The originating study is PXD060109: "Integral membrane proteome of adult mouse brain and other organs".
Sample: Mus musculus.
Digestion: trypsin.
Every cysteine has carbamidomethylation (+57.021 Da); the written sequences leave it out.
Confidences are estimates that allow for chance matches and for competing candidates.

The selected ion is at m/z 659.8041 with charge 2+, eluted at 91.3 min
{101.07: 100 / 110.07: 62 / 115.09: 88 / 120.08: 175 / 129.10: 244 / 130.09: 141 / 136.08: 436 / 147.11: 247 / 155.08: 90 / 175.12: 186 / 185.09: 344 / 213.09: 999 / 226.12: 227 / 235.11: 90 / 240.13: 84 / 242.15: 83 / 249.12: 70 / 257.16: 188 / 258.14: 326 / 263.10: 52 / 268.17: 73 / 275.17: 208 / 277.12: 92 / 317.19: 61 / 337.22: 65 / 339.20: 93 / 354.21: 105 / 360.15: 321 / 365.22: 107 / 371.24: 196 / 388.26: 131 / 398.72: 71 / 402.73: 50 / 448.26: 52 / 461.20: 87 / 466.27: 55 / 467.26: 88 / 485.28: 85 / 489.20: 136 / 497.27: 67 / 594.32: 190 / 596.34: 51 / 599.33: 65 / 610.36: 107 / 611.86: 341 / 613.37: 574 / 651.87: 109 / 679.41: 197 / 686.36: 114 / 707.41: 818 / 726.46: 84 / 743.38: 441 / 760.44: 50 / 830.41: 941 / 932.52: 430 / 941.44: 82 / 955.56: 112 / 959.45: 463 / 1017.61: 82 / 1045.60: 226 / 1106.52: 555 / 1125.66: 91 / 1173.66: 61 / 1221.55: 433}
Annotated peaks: y1 +R 175.12, y3 +PV 371.24, y4 +N 485.28, y5 +N 599.33, y6 +S 686.36, y7 +G 743.38, y8 +S 830.41, y9 +E 959.45, y10 +F 1106.52, y11 +D 1221.55, b2 +PD 213.09, b3 +F 360.15, b4 +E 489.20, y2-NH3 257.16, y3-NH3 354.21, y9-H2O 941.44, a2 185.09, a4 461.20, internal DF-CO 235.11, internal FE-CO 249.12, internal DF 263.10, internal FE 277.12, F immonium 120.08
Peptide matches:
#1 PDFESGSNNPVR, 0.99
Mods: none
Chemical formula: C55H83N17O21
Monoisotopic mass: 1317.5949 Da
Error: -1.0 ppm
Bond coverage: 10 of 11
Protein match: Low-density lipoprotein receptor-related protein 2 (Lrp2, A2ARV4)
Position in protein: 4123-4134
Cleavage: one end was not made by the enzyme
Residues whose order the peaks leave open: P10-V11